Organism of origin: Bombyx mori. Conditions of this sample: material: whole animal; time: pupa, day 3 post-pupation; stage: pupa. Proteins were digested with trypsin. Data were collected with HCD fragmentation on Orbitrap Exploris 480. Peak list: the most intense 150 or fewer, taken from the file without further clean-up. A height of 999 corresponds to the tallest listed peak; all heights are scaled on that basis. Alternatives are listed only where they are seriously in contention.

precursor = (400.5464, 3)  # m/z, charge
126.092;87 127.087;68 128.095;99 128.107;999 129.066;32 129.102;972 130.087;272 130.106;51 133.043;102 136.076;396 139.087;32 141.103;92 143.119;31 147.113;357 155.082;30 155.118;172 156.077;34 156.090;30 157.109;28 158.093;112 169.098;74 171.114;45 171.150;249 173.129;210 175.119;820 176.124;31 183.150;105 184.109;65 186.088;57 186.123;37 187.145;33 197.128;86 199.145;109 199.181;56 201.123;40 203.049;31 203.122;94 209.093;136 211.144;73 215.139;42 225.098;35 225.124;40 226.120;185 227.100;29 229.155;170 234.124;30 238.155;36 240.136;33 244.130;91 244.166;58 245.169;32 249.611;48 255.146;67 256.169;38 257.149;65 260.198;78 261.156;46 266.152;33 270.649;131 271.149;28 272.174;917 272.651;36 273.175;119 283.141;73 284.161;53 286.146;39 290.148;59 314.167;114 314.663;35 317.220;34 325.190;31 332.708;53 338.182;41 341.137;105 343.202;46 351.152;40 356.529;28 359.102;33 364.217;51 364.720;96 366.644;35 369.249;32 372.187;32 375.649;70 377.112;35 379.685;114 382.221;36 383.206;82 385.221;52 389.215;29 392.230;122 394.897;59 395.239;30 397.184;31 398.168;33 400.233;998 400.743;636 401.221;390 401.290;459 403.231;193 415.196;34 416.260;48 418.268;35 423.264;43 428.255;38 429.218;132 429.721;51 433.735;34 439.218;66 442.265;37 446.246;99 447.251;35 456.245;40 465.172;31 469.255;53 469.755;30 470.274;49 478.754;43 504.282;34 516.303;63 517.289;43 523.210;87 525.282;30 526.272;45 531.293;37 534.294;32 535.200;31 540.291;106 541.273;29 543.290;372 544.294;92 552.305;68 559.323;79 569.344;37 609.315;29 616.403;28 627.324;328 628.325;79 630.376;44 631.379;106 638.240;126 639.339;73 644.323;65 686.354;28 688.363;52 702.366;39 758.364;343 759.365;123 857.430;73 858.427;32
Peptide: DKVVMSHLDR
Chance of being right: 99%
Share of listed intensity explained: 21%
Cleavages seen: 8 of 9
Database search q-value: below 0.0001
Residues the ladder does not order: D1-K2
Annotation:
157.109,y1-H2O
158.093,y1-NH3
175.119,y1
176.124,y1 13C
226.120,b2-H2O
244.130,b2
270.649,y4²⁺
271.149,y4²⁺ 13C
290.148,y2
314.167,y5²⁺
325.190,b3-H2O
338.182,internal SHL
343.202,b3
379.685,y6²⁺
385.221,y3-H2O
403.231,y3
429.218,y7²⁺
429.721,y7²⁺ 13C
442.265,b4
478.754,y8²⁺
534.294,y9-NH3²⁺
540.291,y4
609.315,y5-H2O
627.324,y5
628.325,y5 13C
758.364,y6
759.365,y6 13C
857.430,y7
858.427,y7 13C